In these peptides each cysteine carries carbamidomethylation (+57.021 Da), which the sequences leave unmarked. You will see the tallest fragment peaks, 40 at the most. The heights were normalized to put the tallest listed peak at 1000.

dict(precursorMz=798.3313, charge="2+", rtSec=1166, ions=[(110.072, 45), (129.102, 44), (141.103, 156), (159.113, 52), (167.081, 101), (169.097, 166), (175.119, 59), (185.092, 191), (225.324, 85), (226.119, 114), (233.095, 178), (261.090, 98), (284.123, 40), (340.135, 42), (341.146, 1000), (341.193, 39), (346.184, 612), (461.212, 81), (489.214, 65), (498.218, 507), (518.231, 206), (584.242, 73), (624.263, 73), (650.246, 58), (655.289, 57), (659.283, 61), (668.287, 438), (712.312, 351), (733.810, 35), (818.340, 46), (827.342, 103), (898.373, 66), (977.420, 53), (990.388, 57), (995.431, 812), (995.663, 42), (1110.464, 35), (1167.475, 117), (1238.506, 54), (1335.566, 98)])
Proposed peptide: EMPAGDPADGHGN[Deamidated]GGGR
Confidence in the match: 99%
Other candidates: none
Modifications: deamidation on N13 | Calculated monoisotopic mass: 1594.6430 Da | Backbone bonds with an ion: 14 of 16 | Stretches of unproven order: none
Marked peaks: y1 +R (175.119) | y4 +GGG (346.184) | y5 +N[Deamidated] (461.212) | y6 +G (518.231) | y7 +H (655.289) | y8 +G (712.312) | y9 +D (827.342) | y10 +A (898.373) | y11 +P (995.431) | y11^2+ (498.218) | y12 +D (1110.464) | y13 +G (1167.475) | y13^2+ (584.242) | y14 +A (1238.506) | y15 +P (1335.566) | y15^2+ (668.287) | y16^2+ +M (733.810) | b2 +EM (261.090) | y11-H2O (977.420) | y11-H2O^2+ (489.214) | y15-H2O^2+ (659.283) | b3-H2O (340.135) | a2 (233.095) | internal PA-CO (141.103) | internal PA (169.097) | internal PAG (226.119) | internal DPA (284.123) | internal PAGD (341.146) | imm(H) (110.072)

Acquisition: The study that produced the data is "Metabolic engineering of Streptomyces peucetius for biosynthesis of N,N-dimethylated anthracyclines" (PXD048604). The sample is from Streptomyces peucetius subsp. caesius. Peptides were generated by digestion with trypsin. Which instrument and fragmentation? Q Exactive HF and HCD.